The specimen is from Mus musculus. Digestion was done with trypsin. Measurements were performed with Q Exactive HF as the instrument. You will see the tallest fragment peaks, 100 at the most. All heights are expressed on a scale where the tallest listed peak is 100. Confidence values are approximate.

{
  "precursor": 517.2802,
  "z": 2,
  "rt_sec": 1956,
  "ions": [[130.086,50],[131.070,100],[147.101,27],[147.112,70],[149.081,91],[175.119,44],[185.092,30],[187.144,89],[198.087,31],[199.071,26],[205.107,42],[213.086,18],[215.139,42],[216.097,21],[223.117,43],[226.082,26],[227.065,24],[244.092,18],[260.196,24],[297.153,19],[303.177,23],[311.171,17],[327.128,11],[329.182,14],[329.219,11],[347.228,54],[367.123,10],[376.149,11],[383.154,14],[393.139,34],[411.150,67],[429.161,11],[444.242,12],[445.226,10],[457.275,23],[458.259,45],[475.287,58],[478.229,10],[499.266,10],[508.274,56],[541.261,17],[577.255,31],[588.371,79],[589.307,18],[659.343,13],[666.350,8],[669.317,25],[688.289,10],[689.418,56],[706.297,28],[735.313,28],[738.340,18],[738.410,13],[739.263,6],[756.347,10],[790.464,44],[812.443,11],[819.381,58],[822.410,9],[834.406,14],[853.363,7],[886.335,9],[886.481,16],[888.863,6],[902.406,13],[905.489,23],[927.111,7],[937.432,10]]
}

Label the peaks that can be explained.
147.11 -> y(1)+ +K | 260.20 -> y(2)+ +L | 347.23 -> y(3)+ +S | 475.29 -> y(4)+ +Q | 588.37 -> y(5)+ +I | 689.42 -> y(6)+ +T | 790.46 -> y(7)+ +T | 905.49 -> y(8)+ +D | 244.09 -> b(2)+ +QD | 130.09 -> y(1)-NH3+ | 329.22 -> y(3)-H2O+ | 457.28 -> y(4)-H2O+ | 458.26 -> y(4)-NH3+ | 444.24 -> y(8)-H2O++ | 226.08 -> b(2)-H2O+ | 227.07 -> b(2)-NH3+ | 327.13 -> b(3)-H2O+ | 429.16 -> b(4)-NH3+ | 541.26 -> b(5)-H2O+ | 669.32 -> b(6)-H2O+ | 756.35 -> b(7)-H2O+ | 216.10 -> a(2)+ | 508.27 -> p-H2O++ | 311.17 -> internal IQS-H2O | 329.18 -> internal IQS

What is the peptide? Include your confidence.
  QDTTIQSLK (confidence 99%)

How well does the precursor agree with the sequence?
Error in ppm: +0.7 (calculated m/z 517.2798).

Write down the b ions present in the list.
b2.

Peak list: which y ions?
y1, y2, y3, y4, y5, y6, y7 and y8.

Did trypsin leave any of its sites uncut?
No, none.